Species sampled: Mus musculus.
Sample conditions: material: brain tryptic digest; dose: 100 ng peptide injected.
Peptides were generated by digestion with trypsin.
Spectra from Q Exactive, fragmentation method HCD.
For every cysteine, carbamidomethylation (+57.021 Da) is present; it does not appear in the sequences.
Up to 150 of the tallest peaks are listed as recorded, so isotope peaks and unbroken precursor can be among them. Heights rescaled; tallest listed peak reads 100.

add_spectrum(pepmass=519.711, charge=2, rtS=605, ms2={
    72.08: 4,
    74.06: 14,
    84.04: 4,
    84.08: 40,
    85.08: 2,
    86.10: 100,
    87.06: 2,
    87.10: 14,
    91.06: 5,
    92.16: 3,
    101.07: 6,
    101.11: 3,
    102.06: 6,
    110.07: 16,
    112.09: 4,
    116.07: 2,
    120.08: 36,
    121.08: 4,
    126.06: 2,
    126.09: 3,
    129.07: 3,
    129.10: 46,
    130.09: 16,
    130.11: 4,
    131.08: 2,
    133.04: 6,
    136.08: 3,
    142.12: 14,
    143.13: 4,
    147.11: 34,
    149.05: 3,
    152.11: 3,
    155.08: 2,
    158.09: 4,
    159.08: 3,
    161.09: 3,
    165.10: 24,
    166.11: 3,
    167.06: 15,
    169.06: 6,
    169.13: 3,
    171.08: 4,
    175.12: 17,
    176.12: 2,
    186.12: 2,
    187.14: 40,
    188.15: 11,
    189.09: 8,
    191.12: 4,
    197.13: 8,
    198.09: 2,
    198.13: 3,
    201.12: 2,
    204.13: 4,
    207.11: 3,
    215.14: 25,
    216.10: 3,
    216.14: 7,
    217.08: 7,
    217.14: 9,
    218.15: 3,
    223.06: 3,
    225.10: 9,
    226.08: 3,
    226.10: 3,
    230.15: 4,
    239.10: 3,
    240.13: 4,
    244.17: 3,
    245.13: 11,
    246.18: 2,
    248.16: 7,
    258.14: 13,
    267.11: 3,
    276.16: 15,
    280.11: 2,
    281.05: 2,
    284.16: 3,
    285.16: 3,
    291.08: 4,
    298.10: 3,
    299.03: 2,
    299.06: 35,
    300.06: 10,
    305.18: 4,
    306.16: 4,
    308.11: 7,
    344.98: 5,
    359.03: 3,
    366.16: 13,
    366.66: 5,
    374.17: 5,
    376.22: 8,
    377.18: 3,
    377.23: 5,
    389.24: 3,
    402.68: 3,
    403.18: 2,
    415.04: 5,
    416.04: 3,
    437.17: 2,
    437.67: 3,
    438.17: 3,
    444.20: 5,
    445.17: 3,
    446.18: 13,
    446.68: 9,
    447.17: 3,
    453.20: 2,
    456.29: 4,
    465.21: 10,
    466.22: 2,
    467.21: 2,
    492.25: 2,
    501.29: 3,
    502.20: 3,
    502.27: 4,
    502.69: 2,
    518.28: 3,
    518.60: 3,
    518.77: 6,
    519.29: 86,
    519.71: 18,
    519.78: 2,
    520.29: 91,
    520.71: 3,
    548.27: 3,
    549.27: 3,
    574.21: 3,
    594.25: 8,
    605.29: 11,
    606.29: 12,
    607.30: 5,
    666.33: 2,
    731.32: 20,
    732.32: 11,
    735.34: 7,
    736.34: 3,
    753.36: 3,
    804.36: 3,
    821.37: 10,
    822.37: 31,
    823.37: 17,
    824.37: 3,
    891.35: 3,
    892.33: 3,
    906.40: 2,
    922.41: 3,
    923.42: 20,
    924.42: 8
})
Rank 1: FCHECGTK
Est. probability: 0.99
Molecular formula: C42H63N13O14S2 | Explained intensity: 28% | Source protein: Zinc finger C2HC domain-containing protein 1A (Zc2hc1a, Q8BJH1) | Location: 298-305 | Neutral mass: 1037.407 Da
Explained peaks: 147.11 [y1+]; 248.16 [y2+]; 305.18 [y3+]; 465.21 [y4+]; 594.25 [y5+]; 731.32 [y6+]; 366.16 [y6++]; 891.35 [y7+]; 446.18 [y7++]; 308.11 [b2+]; 445.17 [b3+]; 574.21 [b4+]; 129.10 [y1-H2O+]; 130.09 [y1-NH3+]; 230.15 [y2-H2O+]; 437.17 [y7-H2O++]; 280.11 [a2+]; 519.71 [parent++]; 74.06 [immonium T]; 84.04 [immonium E-H2O]; 84.08 [immonium K-NH3]; 101.11 [immonium K]; 102.06 [immonium E]; 110.07 [immonium H]; 120.08 [immonium F]; 133.04 [immonium C(cam)]; 85.08 [immonium K-NH3 13C]; 121.08 [immonium F 13C]; 130.11 [y1-H2O+ 13C]; 366.66 [y6++ 13C]; 446.68 [y7++ 13C]; 466.22 [y4+ 13C]; 732.32 [y6+ 13C]
Apparently also in the isolation window: ITSEGGDGATK (2+), giving 215.14 [b2+]; 376.22 [y4+]; 548.27 [y6+]; 605.29 [y7+]; 821.37 [y9+]; 922.41 [y10+]